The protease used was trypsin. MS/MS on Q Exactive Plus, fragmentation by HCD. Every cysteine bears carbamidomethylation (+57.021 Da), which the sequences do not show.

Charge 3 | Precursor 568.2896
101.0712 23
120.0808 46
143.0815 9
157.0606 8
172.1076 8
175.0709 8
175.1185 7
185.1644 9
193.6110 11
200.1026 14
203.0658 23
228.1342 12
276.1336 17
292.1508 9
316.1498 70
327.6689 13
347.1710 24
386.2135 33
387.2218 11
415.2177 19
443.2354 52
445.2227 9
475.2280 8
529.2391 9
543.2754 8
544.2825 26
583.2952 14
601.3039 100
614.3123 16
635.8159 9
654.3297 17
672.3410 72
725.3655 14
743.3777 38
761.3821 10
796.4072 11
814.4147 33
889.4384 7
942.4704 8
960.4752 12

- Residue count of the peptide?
  Peptide length = 18 residues.

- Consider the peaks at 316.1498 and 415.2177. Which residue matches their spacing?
  The match is valine (V): gap 99.0679, residue mass 99.0684.

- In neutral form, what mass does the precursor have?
  1701.847 Da [(m/z − 1.00728) × 3].

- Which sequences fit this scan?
  SDLVQAFQAAAGTGPGGR [confident]

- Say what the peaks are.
    601.3039 y7
  672.3410 y8
  316.1498 b3
  443.2354 y5
  120.0808 immonium F
  743.3777 y9
  386.2135 y4
  814.4147 y10
  544.2825 y6
  347.1710 int QAF
  101.0712 immonium Q
  203.0658 b2
  415.2177 b4
  276.1336 int FQ
  654.3297 y8-H2O
  614.3123 b6
  200.1026 int QA
  583.2952 y7-H2O
  725.3655 y9-H2O
  327.6689 y8-H2O(2+)
  960.4752 b9
  228.1342 int VQ
  387.2218 a4
  796.4072 y10-H2O
  193.6110 y4(2+)
  761.3821 b7
  292.1508 y7-H2O(2+)
  635.8159 y14-H2O(2+)
  143.0815 int AA
  942.4704 y11
  475.2280 int QAFQ
  172.1076 int QA-CO
  175.0709 a2
  543.2754 b5
  175.1185 y1
  889.4384 b8

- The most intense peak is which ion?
  m/z 601.3039 is due to y7, that is, the last 7 residues (GTGPGGR), charge 1+.

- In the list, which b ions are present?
  b2, b3, b4, b5, b6, b7, b8 and b9.

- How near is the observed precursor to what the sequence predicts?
  The calculated m/z equals 568.2884; accordingly, the error equals +2.1 ppm.

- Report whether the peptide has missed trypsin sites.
  None present.